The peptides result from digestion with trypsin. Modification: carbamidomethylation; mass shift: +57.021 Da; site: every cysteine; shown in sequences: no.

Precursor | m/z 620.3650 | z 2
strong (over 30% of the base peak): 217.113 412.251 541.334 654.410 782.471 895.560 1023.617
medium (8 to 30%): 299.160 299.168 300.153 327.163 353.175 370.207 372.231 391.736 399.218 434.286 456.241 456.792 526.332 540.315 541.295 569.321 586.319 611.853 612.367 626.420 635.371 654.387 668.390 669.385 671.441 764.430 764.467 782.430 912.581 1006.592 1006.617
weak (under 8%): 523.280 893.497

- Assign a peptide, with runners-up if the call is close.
    LKELGLQLQPT (high)

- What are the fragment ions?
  {"299.168": "int(GLQ)", "300.153": "int(ELG)", "327.163": "y3-H2O", "370.207": "int(QLQ)", "391.736": "b7(2+)", "541.334": "b5", "586.319": "y5", "611.853": "prec-NH3(2+)", "626.420": "a6", "654.410": "b6", "764.467": "b7-H2O", "782.471": "b7", "895.560": "b8", "1006.592": "b9-NH3", "1023.617": "b9"}

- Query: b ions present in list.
  b5, b6, b7, b8 and b9.

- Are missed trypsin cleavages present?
  After K2; 1 in total.

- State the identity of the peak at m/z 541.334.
  Ion b5 is the peak at m/z 541.334: the first 5 residues (LKELG), charge 1+.

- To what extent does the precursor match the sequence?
  By calculation the m/z is 620.3690, which means an error of -6.4 ppm.